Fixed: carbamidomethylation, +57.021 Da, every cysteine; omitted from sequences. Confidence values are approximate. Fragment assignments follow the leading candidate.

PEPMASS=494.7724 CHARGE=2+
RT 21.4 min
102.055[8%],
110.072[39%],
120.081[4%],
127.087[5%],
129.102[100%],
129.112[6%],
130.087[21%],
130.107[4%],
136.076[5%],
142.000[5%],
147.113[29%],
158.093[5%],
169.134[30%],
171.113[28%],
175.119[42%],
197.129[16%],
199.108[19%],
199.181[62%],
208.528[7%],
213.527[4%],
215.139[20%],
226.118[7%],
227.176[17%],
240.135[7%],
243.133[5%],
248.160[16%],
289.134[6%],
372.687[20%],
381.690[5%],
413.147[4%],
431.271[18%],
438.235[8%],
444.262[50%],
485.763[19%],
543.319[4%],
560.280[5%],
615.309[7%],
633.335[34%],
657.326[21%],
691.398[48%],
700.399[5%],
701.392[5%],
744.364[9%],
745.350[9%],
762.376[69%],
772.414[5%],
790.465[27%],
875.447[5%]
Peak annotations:
762.376 y6+
199.181 a2+
175.119 y1+
633.335 y5+
372.687 y6-H2O++
485.763 precursor-H2O++
431.271 y3+
227.176 b2+
745.350 y6-NH3+
744.364 y6-H2O+
102.055 immonium E
438.235 y7++
615.309 y5-H2O+
129.112 immonium R
381.690 y6++
158.093 y1-NH3+
875.447 y7+
Top hit: LLESDKQR
ID confidence: 0.90
Close rivals: none close
Theoretical neutral mass: 987.5349 Da; Error: -4.7 ppm; Intensity explained: 38%; Bond coverage: 5 of 7; Protein match: Syntaxin-binding protein 4 (STXBP4, Q6ZWJ1); Residues: 318-325; Species: Homo sapiens; Order taken from the database: S4-D5, K6-Q7

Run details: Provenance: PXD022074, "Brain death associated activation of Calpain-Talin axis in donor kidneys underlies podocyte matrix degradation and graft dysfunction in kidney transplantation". Sample species: Homo sapiens. Conditions of this sample: run type: fraction series; material: kidney cortex biopsy, pooled; fraction: gel slice 12. The digest was prepared with trypsin. Instrument used: Q Exactive HF.